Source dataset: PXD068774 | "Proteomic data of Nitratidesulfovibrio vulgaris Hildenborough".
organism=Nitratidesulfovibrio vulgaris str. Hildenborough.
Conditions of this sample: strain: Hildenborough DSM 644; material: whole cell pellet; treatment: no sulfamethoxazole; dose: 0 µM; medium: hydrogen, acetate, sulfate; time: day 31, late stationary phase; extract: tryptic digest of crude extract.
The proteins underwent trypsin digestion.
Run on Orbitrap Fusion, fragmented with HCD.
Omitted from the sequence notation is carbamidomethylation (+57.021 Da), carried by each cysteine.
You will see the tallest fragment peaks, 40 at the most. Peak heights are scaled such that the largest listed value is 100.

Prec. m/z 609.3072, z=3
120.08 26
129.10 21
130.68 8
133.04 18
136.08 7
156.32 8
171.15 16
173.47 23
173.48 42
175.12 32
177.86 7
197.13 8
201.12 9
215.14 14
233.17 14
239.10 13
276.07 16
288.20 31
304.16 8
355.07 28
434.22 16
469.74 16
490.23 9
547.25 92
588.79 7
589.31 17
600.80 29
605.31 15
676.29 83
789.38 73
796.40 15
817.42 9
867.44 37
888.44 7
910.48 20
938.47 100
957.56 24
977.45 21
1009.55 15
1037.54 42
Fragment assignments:
938.47: b9
547.25: y5
676.29: y6
789.38: y7
1037.54: b10
867.44: b8
175.12: y1
910.48: a9
469.74: b9^2+
434.22: b8^2+
1009.55: a10
796.40: b7
490.23: y4
304.16: y2
888.44: y8
Rank 1: ANPREDLAAVLEGGEER (confidence 0.99)
Modified residues: none
Formula: C75H124N24O29
Calculated monoisotopic mass: 1824.8966 Da
Explained intensity: 57%
Source protein: 1-acyl-sn-glycerol-3-phosphate acyltransferase, putative (DVU_1688, Q72BE8)
Observed mass: 1824.900 Da
Order not fixed by the main ion series: A1-L7, G14-E15